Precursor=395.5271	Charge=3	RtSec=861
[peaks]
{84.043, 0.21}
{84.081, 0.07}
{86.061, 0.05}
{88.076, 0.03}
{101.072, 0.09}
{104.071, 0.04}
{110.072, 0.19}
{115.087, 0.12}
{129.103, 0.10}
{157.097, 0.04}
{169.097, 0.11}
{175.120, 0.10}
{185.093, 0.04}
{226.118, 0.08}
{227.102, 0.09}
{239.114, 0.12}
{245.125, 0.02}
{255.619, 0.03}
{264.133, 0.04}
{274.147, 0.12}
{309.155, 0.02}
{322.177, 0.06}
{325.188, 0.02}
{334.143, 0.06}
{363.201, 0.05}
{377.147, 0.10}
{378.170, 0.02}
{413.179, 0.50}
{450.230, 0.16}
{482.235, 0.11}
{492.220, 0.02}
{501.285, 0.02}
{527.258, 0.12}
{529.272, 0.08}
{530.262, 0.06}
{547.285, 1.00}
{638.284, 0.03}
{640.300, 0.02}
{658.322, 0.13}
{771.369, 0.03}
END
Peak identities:
  175.120 y1 +R
  363.201 y3 +TS
  450.230 y4 +S
  547.285 y5 +P
  274.147 y5(2+)
  239.114 b2 +HT
  413.179 b4 +SS
  255.619 b5(2+) +P
  638.284 b6 +Q
  245.125 y2-17
  529.272 y5-18
  530.262 y5-17
  658.322 y6-17
  492.220 b5-18
  157.097 int. SP-28
  185.093 int. SP
  226.118 int. PQ
  101.072 immonium Q
  110.072 immonium H
Likeliest peptide: HTSSPQPSTSR (confidence 99%)
Chemical formula: C47H77N17O19
Mass error: +1.1 ppm
Bond coverage: 7 of 10
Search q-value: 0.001
Protein match: Activating molecule in BECN1-regulated autophagy protein 1 (AMBRA1, Q9C0C7)
Protein's organism: Homo sapiens

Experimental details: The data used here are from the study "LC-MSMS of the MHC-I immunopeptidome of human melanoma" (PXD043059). The sample originates from Homo sapiens. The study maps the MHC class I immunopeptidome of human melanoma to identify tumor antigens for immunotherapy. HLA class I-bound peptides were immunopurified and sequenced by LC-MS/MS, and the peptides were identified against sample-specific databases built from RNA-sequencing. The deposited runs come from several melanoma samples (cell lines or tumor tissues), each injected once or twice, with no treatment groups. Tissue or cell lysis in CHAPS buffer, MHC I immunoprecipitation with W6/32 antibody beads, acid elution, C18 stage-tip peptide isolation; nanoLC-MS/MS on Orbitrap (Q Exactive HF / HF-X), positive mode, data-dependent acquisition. The sample: extract: MHC class I immunoprecipitated peptides. The samples were not digested with a protease.